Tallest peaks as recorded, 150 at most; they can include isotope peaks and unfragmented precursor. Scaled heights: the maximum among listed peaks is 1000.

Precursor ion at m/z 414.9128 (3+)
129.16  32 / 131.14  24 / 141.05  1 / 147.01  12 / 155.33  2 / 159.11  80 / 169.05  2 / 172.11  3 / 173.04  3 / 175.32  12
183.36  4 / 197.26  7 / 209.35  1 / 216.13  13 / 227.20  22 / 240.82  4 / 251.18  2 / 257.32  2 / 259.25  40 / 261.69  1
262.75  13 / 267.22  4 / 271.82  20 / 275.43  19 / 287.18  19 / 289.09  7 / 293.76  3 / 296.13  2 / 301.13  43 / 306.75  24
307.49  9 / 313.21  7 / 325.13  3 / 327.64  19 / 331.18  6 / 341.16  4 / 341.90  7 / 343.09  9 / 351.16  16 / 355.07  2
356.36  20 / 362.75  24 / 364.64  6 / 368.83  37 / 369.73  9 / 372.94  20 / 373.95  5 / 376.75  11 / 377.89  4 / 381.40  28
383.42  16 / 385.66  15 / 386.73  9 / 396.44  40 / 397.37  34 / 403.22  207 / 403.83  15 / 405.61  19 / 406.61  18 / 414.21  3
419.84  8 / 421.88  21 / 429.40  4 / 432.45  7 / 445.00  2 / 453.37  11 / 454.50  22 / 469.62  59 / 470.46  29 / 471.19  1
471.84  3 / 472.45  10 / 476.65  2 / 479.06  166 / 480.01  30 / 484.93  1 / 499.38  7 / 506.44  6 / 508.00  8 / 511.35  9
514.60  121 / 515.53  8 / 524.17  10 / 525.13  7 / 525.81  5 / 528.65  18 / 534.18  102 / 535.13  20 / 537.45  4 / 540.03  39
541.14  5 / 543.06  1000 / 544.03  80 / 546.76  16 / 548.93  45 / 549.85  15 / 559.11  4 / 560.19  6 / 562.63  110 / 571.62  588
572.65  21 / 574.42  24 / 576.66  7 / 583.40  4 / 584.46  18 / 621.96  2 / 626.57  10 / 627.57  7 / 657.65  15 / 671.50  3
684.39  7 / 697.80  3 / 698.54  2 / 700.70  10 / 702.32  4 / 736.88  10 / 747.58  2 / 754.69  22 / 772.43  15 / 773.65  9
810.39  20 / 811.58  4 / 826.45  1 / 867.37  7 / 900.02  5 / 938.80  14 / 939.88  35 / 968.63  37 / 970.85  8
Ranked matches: {"TGGAGGATKAPVKK": "99%"}
Formula: C53H95N17O17
Precursor mass error: +5.9 ppm
Backbone bonds with an ion: 7 of 13
Protein match: Cell division coordinator CpoB (ybgF, A0A7G6RKW4)
Organism: Rhizobium leguminosarum
Matched peaks: 543.06 y12++, 571.62 y13++, 479.06 y10++, 514.60 y11++, 562.63 y13-H2O++, 534.18 y12-H2O++ or y12-NH3++, 159.11 b2, 548.93 b13++, 968.63 b12, 381.40 y13+++, 131.14 a2, 421.88 y8++

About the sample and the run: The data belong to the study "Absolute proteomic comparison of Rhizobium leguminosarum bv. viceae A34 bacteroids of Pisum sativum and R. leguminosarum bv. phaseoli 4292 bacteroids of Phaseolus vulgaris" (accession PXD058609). Bacteroids purified from nodules, proteins acetone-precipitated, reduced, alkylated, digested with trypsin/Lys-C, spiked with Hi3 Phos B standard; nanoACQUITY UPLC 100 min gradient, LTQ-Orbitrap. The sample: material: root nodule bacteroids. Digestion of the proteins employed trypsin. Measured on LTQ Orbitrap (CID). Low-resolution MS/MS; allow 0.5 m/z on fragment masses.